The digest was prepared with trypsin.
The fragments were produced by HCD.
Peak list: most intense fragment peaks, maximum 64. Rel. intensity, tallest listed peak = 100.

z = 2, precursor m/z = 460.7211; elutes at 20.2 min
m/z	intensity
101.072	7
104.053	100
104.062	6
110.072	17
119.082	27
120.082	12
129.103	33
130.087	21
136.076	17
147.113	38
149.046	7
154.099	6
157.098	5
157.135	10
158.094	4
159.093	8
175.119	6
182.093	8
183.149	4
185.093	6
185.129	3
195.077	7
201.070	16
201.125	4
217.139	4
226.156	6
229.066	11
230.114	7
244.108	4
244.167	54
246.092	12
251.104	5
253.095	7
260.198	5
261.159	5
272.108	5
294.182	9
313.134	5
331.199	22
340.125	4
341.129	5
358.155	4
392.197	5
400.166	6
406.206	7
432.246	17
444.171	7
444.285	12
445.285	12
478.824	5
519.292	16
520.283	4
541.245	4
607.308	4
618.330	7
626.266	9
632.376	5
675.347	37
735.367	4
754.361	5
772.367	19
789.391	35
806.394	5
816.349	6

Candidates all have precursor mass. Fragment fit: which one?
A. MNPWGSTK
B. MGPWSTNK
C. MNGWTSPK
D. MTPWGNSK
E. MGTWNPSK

Answer: C

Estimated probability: 0.99
Peaks accounted for:
147.113  y(1)
244.167  y(2)
331.199  y(3)
432.246  y(4)
618.330  y(5)
675.347  y(6)
789.391  y(7)
246.092  b(2)
129.103  y(1)-H2O
130.087  y(1)-NH3
226.156  y(2)-H2O
772.367  y(7)-NH3
229.066  b(2)-NH3
157.098  internal-SP-CO
185.093  internal-SP
244.108  internal-GW
358.155  internal-NGW
104.053  immonium M
159.093  immonium W